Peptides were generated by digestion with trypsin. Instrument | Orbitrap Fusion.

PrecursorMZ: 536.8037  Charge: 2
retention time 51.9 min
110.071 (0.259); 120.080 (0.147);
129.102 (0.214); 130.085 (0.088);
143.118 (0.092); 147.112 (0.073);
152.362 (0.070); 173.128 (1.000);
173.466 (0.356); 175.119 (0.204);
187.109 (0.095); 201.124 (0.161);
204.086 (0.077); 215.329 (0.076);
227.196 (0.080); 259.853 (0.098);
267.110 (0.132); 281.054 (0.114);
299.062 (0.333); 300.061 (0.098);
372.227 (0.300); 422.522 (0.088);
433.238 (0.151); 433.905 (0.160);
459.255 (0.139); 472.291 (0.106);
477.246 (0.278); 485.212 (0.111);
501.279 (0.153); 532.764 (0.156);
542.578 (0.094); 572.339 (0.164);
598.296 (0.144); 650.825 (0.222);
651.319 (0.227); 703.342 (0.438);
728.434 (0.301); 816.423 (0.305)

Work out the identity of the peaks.
y1 = 147.112 | y3 = 372.227 | y4 = 459.255 | y5 = 572.339 | y7 = 728.434 | y10^2+ = 501.279 | y1-18 = 129.102 | y1-17 = 130.085

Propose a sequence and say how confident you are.
ASSVGVLSPQK [very high]

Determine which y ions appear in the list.
y1, y3, y4, y5, y7 and y10.

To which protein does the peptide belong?
HMG domain-containing protein 4 (HMGXB4, Q9UGU5), residues 490 to 500.

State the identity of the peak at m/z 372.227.
The ion observed at m/z 372.227 is y3. It represents the last 3 residues (PQK), charge 1+.

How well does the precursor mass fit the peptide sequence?
Theoretical m/z 536.8035; mass error +0.4 ppm.